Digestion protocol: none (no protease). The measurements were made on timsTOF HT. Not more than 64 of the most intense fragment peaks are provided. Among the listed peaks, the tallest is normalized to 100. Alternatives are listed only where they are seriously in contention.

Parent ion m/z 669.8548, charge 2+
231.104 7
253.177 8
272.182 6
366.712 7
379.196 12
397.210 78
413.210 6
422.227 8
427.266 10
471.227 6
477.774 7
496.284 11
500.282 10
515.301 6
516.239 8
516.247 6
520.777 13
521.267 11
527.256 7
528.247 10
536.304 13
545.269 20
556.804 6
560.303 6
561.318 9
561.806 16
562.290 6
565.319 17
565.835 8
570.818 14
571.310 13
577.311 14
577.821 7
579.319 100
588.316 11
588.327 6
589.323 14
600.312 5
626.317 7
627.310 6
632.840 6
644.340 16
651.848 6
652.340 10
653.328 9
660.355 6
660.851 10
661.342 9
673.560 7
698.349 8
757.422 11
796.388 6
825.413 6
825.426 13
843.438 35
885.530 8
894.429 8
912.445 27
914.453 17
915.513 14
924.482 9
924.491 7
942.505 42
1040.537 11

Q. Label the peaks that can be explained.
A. 397.210 (y_3 +KSY), 496.284 (y_4 +V), 825.413 (y_8), 413.210 (y_8++), 912.445 (y_9 +S), 1040.537 (y_10 +K), 520.777 (y_10++), 577.311 (y_11++ +L), 427.266 (b_4), 571.310 (b_6 +SG), 843.438 (b_9 +GSQ), 422.227 (b_9++), 942.505 (b_10 +V), 579.319 (b_12++ +KS), 379.196 (y_3-H2O), 894.429 (y_9-H2O), 632.840 (y_12-NH3++), 698.349 (b_8-NH3), 825.426 (b_9-H2O), 924.491 (b_10-H2O), 660.851 (precursor-H2O++), 661.342 (precursor-NH3++)

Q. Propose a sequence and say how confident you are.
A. GQLKSGGSQVKSY
Probability: 99%

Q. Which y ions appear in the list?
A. y3, y4, y8, y9, y10 and y11.